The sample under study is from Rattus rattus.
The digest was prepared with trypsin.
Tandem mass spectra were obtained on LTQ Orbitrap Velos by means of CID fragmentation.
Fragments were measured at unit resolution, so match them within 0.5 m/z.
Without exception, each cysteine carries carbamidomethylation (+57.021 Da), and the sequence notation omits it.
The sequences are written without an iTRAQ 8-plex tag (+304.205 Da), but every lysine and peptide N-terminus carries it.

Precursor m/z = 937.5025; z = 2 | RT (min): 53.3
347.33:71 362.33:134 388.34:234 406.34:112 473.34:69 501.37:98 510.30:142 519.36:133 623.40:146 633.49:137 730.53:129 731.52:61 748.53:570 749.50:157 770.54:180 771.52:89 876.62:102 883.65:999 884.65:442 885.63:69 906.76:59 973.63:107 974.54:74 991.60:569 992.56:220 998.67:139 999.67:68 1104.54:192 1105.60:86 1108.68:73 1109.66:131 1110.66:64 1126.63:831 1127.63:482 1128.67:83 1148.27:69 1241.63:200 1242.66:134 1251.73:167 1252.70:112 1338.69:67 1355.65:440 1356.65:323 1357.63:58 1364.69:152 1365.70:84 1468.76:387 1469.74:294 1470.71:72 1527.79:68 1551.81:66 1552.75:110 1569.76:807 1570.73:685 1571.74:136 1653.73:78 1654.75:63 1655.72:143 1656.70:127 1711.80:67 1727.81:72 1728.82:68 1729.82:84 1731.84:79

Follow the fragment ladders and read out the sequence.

The precursor ion at m/z 937.5025 carries charge 2+, so its neutral mass is 1872.990 Da.

y fragments, read from the C-terminus, starting with one water and one proton (19.018):
y? 347.33: +328.31 = a gap, not read here
y? 510.30: +162.97 = Y
y? 623.40: +113.10 = L/I
y? 770.54: +147.14 = F
y? 883.65: +113.11 = L/I
y? 998.67: +115.02 = D
y? 1126.63: +127.96 = Q
y? 1241.63: +115.00 = D
y? 1355.65: +114.02 = N
y? 1468.76: +113.11 = L/I
From the final y ion to the full peptide (MH+): 405.24 = T with the terminal +304.21

b ions read from the N-terminal end; the starting point is a proton (1.007):
b1 406.34: +405.33 = T with the terminal +304.21
b2 519.36: +113.02 = L/I
b3 633.49: +114.13 = N
b4 748.53: +115.04 = D
b5 876.62: +128.09 = Q
b6 991.60: +114.98 = D
b7 1104.54: +112.94 = L/I
b8 1251.73: +147.19 = F
b9 1364.69: +112.96 = L/I
b10 1527.79: +163.10 = Y
Between the last b ion and the whole peptide (MH+ - H2O): 328.20 = a gap, not read here

Putting the steps together: TLNDQDLFLY{328.31}. This is not a full sequence. L is written for L/I.

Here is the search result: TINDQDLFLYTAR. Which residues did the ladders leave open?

TAR accounts for the 328.31 gap (calc. 328.186).
Calculated mass 1872.989 Da; observed 1872.990 Da.

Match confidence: 99%
Ions assigned: y3 347.33, b1 406.34, b2-H2O 501.37, y4 510.30, b2 519.36, y5 623.40, b3 633.49, b4-H2O 730.53, b4 748.53, b4 13C 749.50, y6 770.54, y6 13C 771.52, b5 876.62, y7 883.65, y7 13C 884.65, b6-H2O 973.63, b6 991.60, b6 13C 992.56, y8 998.67, y8 13C 999.67, b7 1104.54, b7 13C 1105.60, y9-H2O 1108.68, y9-NH3 1109.66, y9-NH3 13C 1110.66, y9 1126.63, y9 13C 1127.63, y10 1241.63, y10 13C 1242.66, b8 1251.73, b8 13C 1252.70, y11-NH3 1338.69, y11 1355.65, y11 13C 1356.65, b9 1364.69, b9 13C 1365.70, y12 1468.76, y12 13C 1469.74, b10 1527.79